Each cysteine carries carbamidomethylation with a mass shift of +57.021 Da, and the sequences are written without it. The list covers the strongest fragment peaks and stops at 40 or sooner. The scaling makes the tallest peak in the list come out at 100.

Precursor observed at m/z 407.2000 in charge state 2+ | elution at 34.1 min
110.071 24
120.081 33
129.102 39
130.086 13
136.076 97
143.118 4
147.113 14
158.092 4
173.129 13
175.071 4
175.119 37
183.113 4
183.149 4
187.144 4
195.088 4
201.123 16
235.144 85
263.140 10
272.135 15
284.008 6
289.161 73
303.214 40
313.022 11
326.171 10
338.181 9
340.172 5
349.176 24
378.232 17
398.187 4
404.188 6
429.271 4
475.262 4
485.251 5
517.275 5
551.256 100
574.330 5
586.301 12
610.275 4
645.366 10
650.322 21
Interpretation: YVFDNR, probability 0.99
PTMs: none
Elemental formula: C37H52N10O11
Precursor mass error: +4.6 ppm
Share of listed intensity explained: 60%
Protein's organism: Homo sapiens
Order not shown by the fragments: none
Fragment matches: 175.119 -> y1 | 289.161 -> y2 | 404.188 -> y3 | 551.256 -> y4 | 650.322 -> y5 | 263.140 -> b2 | 158.092 -> y1-NH3 | 272.135 -> y2-NH3 | 235.144 -> a2 | 120.081 -> F immonium | 136.076 -> Y immonium

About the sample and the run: Sampled organism(s): Homo sapiens. Digestion of the proteins employed trypsin. Spectra were acquired by HCD fragmentation.